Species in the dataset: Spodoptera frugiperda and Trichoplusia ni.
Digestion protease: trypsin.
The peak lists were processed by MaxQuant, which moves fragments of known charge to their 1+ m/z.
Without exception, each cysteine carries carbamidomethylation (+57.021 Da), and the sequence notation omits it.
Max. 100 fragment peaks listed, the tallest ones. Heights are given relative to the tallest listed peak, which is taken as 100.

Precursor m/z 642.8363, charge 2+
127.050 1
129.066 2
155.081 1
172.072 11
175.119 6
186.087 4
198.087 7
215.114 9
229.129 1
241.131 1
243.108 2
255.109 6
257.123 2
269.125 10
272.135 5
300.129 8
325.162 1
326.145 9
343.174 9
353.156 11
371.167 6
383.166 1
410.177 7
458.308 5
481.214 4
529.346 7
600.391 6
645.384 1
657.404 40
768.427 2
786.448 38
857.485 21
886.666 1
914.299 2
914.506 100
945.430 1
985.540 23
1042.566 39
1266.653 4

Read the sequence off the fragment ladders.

Charge 2+ and m/z 642.8363 put the neutral mass of the precursor at 1283.658 Da.

The y ions, taken from the C-terminus, build up from water plus a proton (19.018):
y1 175.119: +156.101 = R
y 458.308: +283.189 = unidentified residues
y 529.346: +71.038 = A
y 657.404: +128.058 = perhaps Q, or A + G (order unknown)
y 786.448: +129.044 = E
y 857.485: +71.037 = A
y 914.506: +57.021 = G
y 985.540: +71.034 = A
y 1042.566: +57.026 = G
What is left from the last y ion to MH+: 242.10 = perhaps N + Q (order unknown)

Starting from a proton (1.007), the b series reads from the N-terminus:
b 172.072: +171.065 = perhaps G + N (order unknown)
b 243.108: +71.036 = A
b 300.129: +57.021 = G
b 371.167: +71.038 = A

Combined: (171.065 Da)AGAGAE(128.058 Da)A(283.189 Da)R. These steps give only the mass of each gap.

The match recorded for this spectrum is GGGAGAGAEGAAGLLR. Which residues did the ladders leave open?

171.065 = GGG (calculated 171.064)
128.058 = GA (calculated 128.059)
283.189 = GLL (calculated 283.190)
Whole peptide: calculated 1283.658 Da, measured 1283.658.

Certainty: 0.99
Marked peaks:
internal-GA	129.07
b3	172.07
y1	175.12
internal-GGA	186.09
a4	215.11
b4	243.11
internal-GAGA	257.12
a5	272.14
b5	300.13
a6	343.17
b6-H2O	353.16
b6	371.17
b7-H2O	410.18
y4	458.31
b8-H2O	481.21
y5	529.35
y7	657.40
y8	786.45
y9	857.49
y10	914.51
y11	985.54
y12	1042.57